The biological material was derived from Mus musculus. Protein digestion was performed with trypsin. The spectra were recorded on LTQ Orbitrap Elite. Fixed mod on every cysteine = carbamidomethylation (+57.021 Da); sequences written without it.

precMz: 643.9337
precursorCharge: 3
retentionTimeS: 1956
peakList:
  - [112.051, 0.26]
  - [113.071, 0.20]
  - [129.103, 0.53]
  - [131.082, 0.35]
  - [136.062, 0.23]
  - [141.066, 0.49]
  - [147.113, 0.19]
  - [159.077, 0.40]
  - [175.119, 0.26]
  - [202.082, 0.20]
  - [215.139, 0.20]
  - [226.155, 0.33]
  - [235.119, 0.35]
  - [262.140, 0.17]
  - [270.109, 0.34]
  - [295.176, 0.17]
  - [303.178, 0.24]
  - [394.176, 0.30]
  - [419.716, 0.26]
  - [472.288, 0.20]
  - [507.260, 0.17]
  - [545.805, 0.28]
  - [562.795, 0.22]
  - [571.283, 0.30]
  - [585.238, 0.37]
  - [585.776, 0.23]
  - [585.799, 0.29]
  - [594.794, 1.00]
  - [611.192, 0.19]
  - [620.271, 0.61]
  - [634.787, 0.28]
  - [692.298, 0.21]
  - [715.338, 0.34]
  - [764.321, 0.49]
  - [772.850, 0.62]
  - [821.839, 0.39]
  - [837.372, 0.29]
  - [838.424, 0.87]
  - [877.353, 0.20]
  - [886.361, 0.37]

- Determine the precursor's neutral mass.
  Take the m/z, subtract 1.00728, multiply what remains by 3, and you get 1928.779 Da.

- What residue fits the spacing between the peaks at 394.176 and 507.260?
  The step is 113.084; leucine or isoleucine (L/I) has residue mass 113.084 and matches it.

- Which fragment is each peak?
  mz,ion
147.113,y1
394.176,y3
507.260,y4
838.424,y7
419.716,y7++
620.271,y10++
692.298,y12++
764.321,y14++
821.839,y15++
886.361,y16++
159.077,b2
129.103,y1-H2O
571.283,y10-H3PO4++
715.338,y14-H3PO4++
772.850,y15-H3PO4++
837.372,y16-H3PO4++
877.353,y16-H2O++
141.066,b2-H2O
270.109,b3-H2O
131.082,a2
202.082,internal-GSG
235.119,internal-PH

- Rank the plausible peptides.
  1. GTEDGSGSPHS(ph)PPHLCSK (prob. 0.98)

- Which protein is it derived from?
  Serine/threonine-protein kinase WNK1 (Wnk1, P83741), residues 2017 to 2034.

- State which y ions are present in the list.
  y1, y3, y4, y7, y10, y12, y14, y15 and y16.

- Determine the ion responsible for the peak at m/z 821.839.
  The signal at m/z 821.839 is annotated y15++: the last 15 residues (DGSGSPHSPPHLCSK), charge 2+.